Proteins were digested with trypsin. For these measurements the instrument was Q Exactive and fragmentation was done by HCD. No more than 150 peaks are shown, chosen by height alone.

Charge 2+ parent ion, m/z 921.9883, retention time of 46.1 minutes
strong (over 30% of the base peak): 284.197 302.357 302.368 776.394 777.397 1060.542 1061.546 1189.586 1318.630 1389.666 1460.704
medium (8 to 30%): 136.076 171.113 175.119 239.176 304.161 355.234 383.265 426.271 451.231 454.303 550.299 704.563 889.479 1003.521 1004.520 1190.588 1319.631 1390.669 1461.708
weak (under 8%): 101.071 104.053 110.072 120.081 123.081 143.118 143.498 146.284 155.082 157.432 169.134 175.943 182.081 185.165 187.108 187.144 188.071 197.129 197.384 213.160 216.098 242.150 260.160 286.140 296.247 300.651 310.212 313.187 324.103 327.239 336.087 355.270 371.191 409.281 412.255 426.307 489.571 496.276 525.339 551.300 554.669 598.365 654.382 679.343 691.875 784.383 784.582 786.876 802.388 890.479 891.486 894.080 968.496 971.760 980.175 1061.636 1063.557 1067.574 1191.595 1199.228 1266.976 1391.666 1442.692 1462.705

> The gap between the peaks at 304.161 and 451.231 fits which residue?
The peaks are 147.070 apart, matching phenylalanine (F) with residue mass 147.068.

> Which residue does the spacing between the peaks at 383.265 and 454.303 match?
gap=71.038; residue=alanine (A); residue mass=71.037

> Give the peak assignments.
175.12: y1 +R
304.16: y2 +Q[Deamidated]
451.23: y3 +F
550.30: y4 +V
679.34: y5 +E
776.39: y6 +P
889.48: y7 +L
1003.52: y8 +N
1060.54: y9 +G
1189.59: y10 +E
1318.63: y11 +E
1389.67: y12 +A
1460.70: y13 +A
171.11: b2 +GL
284.20: b3 +L
383.27: b4 +V
454.30: b5 +A
525.34: b6 +A
654.38: b7 +E
1067.57: b11
1442.69: y13-H2O
143.12: a2
355.27: a4
426.31: a5
185.17: internal LV-CO
213.16: internal LV
242.15: internal VAA
355.23: internal LVAA
371.19: internal VAAE
120.08: Imm-F
551.30: y4 M+1
777.40: y6 M+1
890.48: y7 M+1
891.49: y7 M+2
1004.52: y8 M+1
1061.55: y9 M+1
1190.59: y10 M+1
1191.60: y10 M+2
1319.63: y11 M+1
1390.67: y12 M+1
1391.67: y12 M+2
1461.71: y13 M+1
1462.71: y13 M+2

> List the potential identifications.
1) GLLVAAEEGNLPEVFQ[Deamidated]R	very high, 99%

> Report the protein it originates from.
Amino acid permease (JBJ86_08930, A0AAN5PHU7), residues 306 to 322 (shared; other genes: 4).